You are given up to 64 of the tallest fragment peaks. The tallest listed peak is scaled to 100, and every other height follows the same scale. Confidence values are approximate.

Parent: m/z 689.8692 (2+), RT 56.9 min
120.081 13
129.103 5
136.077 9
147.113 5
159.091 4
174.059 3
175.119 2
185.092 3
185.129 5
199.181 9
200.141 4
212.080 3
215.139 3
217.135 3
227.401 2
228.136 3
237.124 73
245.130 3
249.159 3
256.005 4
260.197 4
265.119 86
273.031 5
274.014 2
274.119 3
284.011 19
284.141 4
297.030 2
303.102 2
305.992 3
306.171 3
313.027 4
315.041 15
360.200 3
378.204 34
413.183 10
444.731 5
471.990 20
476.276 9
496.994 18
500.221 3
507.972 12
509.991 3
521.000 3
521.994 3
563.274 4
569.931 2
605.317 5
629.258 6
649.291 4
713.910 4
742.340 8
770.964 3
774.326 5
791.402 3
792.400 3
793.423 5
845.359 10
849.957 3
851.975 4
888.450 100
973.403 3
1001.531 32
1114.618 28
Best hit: TYILPWESELK (firm)
Mods: none; Calculated monoisotopic mass: 1377.7180 Da; Mass error: +4.2 ppm; Matched intensity: 64%; Backbone bonds with an ion: 8 of 10; Source protein: Dual E2 ubiquitin-conjugating enzyme/E3 ubiquitin-protein ligase BIRC6 (BIRC6, Q9NR09); Protein positions: 1882-1892; Species: Homo sapiens; Observed mass: 1377.724 Da
Fragment matches:
y1-H2O: 129.103
immonium Y: 136.077
y1: 147.113
immonium W: 159.091
a2: 237.124
y2: 260.197
b2: 265.119
PW internal: 284.141
b3: 378.204
PWE internal: 413.183
y7++: 444.731
y4: 476.276
y5: 605.317
PWESE internal: 629.258
PWESEL internal: 742.340
y6: 791.402
y7: 888.450
y8: 1001.531
y9: 1114.618

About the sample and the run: Organism: Homo sapiens. Fragment ions were generated by HCD.